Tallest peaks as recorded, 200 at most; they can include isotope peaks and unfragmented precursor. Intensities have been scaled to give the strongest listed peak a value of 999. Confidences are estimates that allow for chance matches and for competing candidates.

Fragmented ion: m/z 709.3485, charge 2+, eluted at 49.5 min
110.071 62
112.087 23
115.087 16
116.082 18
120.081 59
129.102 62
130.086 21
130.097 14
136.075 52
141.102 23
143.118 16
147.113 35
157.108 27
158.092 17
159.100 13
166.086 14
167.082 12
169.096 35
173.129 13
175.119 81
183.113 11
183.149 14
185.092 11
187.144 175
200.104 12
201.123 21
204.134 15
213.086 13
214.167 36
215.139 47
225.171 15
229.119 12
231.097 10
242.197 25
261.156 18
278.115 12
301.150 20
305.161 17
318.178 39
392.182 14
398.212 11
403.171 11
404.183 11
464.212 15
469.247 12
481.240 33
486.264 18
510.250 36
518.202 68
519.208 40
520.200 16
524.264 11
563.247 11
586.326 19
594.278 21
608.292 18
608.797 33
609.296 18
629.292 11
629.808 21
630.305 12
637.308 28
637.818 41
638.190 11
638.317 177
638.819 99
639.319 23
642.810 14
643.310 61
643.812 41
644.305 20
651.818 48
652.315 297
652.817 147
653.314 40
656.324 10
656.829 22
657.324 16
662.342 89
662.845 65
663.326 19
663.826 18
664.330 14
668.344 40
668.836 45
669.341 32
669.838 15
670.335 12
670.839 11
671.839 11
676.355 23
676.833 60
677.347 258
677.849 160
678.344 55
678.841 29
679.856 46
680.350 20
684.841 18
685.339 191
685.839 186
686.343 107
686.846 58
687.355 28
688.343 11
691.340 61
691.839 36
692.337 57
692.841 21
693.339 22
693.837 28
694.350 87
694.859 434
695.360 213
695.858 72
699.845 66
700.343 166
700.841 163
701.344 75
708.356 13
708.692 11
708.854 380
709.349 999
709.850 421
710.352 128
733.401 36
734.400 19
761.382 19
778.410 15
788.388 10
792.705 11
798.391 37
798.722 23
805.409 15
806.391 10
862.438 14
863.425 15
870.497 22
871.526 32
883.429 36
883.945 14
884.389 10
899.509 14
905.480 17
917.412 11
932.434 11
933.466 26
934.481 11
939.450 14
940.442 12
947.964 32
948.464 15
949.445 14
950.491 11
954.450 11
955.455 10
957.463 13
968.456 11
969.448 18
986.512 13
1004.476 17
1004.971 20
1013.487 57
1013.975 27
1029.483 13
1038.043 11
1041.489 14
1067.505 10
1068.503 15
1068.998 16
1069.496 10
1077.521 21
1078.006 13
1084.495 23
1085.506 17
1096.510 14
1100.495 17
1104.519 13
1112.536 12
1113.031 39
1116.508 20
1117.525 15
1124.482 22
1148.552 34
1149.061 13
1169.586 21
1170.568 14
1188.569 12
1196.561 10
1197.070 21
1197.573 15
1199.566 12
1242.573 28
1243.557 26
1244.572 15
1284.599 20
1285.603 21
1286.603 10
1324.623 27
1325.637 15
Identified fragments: no ion series assigned
Suggested sequence: no peptide assigned
Precursor neutral mass: 1416.682 Da

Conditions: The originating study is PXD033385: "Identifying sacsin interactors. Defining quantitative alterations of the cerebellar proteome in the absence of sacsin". Organisms in this study: Homo sapiens and Mus musculus. Sample conditions: strain: C57BL/6; material: cerebellum; genotype: Sacs knockout; extract: whole tissue lysate (8 M urea); method: Orbitrap Exploris 480. The protein sample was treated with trypsin for digestion. The fragments were produced by HCD.